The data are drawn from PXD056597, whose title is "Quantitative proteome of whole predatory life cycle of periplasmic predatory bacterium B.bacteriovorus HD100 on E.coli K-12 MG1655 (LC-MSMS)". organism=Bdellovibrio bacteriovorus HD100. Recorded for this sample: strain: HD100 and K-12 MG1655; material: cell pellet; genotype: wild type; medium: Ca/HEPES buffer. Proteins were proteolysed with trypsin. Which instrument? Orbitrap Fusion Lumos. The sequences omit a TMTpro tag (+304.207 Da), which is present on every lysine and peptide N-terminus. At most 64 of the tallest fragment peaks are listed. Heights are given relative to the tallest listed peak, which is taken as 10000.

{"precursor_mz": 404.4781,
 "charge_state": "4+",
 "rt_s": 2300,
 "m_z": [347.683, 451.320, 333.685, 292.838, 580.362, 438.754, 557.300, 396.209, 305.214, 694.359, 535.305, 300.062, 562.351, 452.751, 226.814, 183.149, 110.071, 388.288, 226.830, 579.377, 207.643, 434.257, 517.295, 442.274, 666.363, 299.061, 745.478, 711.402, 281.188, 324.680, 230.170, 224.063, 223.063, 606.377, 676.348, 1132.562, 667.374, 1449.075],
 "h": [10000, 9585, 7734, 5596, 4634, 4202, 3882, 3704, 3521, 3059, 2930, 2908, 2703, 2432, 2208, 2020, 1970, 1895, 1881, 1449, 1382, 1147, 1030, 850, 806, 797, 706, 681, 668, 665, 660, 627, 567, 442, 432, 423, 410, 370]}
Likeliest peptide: HDHPIMEK
Est. probability: 0.99
Mods: only the fixed ones
Formula: C59[13C]14H117N15[15N]4O19S
Explained intensity: 53%
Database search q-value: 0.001
Species: Bdellovibrio bacteriovorus
Observed mass: 1613.883 Da
Peak assignments:
ion	m/z
imm H	110.071
cleaved tag	305.214
b3 2+	347.683
b4 2+	396.209
b1	442.274
y1	451.320
b5 2+	452.751
b2	557.300
y2-H2O	562.351
y2	580.362
a3	666.363
b3-H2O	676.348
b3	694.359
y3	711.402